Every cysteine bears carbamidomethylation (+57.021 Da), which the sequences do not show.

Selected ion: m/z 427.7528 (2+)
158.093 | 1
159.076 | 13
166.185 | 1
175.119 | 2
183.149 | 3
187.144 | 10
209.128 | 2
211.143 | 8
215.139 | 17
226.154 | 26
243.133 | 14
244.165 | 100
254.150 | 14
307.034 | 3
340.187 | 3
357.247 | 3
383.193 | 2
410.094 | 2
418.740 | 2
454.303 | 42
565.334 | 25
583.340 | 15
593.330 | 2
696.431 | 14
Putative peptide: GTIEPLPK (confidence 0.99)
Chemical formula: C39H67N9O12
Calculated monoisotopic mass: 853.4909 Da
Intensity explained: 97%
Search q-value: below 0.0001
Protein match: Type IV pilus inner membrane component PilP (pilP, G3XCX7)
Protein positions: 40-47
Protein's organism: Pseudomonas aeruginosa
Observed mass: 853.491 Da
Order not shown by the fragments: G1-T2, P7-K8
Interpreted peaks:
ion	m/z
y2	244.165
y3	357.247
y4	454.303
y5	583.340
y6	696.431
b2	159.076
y2-18	226.154
y5-18	565.334
b3-18	254.150
b4-18	383.193
b6-18	593.330
precursor-18^2	418.740
internal-PL-28	183.149
internal-TI-28	187.144
internal-PL	211.143
internal-TI	215.139
internal-IE	243.133
internal-IEP	340.187

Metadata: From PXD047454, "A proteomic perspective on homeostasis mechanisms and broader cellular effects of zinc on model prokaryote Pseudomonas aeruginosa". The origin of the sample is Pseudomonas aeruginosa PAO1. Sample details: material: cells; medium: M9 minimal medium; time: 16 h (mid-log phase). Proteins were subjected to digestion with trypsin. Run on Q Exactive.